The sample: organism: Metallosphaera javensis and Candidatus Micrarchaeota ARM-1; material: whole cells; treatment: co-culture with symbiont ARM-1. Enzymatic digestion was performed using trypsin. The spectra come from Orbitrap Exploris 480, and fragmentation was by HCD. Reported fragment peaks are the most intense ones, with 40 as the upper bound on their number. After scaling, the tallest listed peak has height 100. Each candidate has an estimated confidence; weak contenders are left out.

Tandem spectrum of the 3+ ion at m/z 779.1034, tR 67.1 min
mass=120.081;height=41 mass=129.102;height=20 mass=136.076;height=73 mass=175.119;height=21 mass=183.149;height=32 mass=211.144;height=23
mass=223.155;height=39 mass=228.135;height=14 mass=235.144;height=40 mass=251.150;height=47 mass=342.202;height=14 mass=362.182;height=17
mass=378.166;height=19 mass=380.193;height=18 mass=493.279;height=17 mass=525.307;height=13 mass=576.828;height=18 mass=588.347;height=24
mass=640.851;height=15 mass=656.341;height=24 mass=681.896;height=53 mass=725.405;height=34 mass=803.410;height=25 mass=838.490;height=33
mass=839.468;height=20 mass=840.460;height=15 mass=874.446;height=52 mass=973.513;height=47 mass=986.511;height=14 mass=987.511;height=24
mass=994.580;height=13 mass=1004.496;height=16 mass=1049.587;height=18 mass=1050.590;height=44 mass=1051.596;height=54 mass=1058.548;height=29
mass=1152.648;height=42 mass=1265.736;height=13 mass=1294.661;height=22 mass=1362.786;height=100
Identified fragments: nothing assigned
What it could be: unassigned
Measured neutral mass: 2334.288 Da